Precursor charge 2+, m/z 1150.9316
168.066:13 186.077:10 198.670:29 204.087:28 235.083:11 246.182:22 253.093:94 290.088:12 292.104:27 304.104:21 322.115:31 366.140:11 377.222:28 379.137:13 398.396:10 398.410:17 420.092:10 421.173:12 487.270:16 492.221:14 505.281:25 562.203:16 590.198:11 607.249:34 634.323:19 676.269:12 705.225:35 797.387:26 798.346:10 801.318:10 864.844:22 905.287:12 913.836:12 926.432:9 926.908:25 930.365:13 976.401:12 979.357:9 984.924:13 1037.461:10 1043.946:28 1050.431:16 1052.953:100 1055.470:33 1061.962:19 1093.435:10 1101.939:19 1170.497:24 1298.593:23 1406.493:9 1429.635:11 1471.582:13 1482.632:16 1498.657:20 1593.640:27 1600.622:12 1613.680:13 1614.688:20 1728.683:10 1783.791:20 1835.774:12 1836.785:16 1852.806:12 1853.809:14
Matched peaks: 246.182 = y2, 377.222 = y3, 505.281 = y4, 634.323 = y5, 797.387 = y6, 926.432 = y7, 1055.470 = y8, 1170.497 = y9, 1298.593 = y10, 1429.635 = y11, 253.093 = b2, 420.092 = b3, 590.198 = b5, 705.225 = b6, 487.270 = y4-H2O, 1037.461 = y8-H2O, 1498.657 = y12-H3PO4, 1613.680 = y13-H3PO4, 1783.791 = y15-H3PO4, 235.083 = b2-H2O, 322.115 = b3-H3PO4, 379.137 = b4-H3PO4, 492.221 = b5-H3PO4, 607.249 = b6-H3PO4, 905.287 = b8-H3PO4, 1406.493 = b12-H3PO4, 913.836 = b15-H3PO4^2, 979.357 = b16-H3PO4^2, 562.203 = a5, 1101.939 = p-H3PO4^2, 421.173 = int YEQ, 1614.688 = y13-H3PO4 M+1
Call: HDS(+79.97)GLDS(+79.97)MKDEEYEQMVK
Match confidence: near certain, 99%
Lower-ranked matches: nothing close
Modifications: phosphorylation on S3 and phosphorylation on S7
Molecular formula: C88H139N23O41P2S2
Calculated monoisotopic mass: 2299.8415 Da
Mass error: +3.1 ppm
Bonds covered: 14 of 17
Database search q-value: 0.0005
Residues the ladder does not order: H1-D2, G4-L5, V17-K18

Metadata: The sample analysed here came from Homo sapiens. The peptides result from digestion with trypsin. Acquisition: HCD on Q Exactive HF.